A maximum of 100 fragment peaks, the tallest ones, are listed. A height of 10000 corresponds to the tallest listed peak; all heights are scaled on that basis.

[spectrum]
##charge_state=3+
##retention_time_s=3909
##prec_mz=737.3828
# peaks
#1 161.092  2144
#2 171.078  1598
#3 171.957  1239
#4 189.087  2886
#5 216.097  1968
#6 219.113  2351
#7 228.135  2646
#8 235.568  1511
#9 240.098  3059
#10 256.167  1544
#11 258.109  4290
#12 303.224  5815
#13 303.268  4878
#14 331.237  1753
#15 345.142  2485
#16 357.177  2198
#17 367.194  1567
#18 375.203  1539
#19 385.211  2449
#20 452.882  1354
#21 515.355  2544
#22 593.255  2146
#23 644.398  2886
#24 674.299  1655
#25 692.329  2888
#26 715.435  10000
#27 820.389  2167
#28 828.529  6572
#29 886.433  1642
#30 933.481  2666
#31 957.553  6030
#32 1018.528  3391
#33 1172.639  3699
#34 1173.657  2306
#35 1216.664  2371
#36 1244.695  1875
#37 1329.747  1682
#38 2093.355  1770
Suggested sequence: STGEAFVQFASQEIAEK(prop)ALK
Confidence: 90%
PTMs: propionylation on K17
Matched intensity: 65%
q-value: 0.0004
Stretches of unproven order: S1-T2, G3-F6, F9-A10, S11-Q12, A18-K20
Peak identities:
- a2, 161.092
- b2-H2O, 171.078
- b2, 189.087
- int(SQ), 216.097
- int(AF), 219.113
- int(VQ), 228.135
- int(QE-H2O), 240.098
- int(K(prop)A), 256.167
- int(QE), 258.109
- y3, 331.237
- int(SQE), 345.142
- int(FVQ), 375.203
- int(AEK(prop)), 385.211
- y4, 515.355
- b6, 593.255
- y5, 644.398
- b7, 692.329
- y6, 715.435
- b8, 820.389
- y7, 828.529
- y8, 957.553
- y10, 1172.639

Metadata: Sample: Homo sapiens. Total extracts run on SDS-PAGE; histone and SNAP-H3.3 bands excised, propionylated, trypsin digested, C8 StageTip cleaned; C18 nanoLC 50-min gradient, Q Exactive HF DDA top10. Sample details: run type: blank. Digestion: trypsin. Setup: Q Exactive HF, HCD.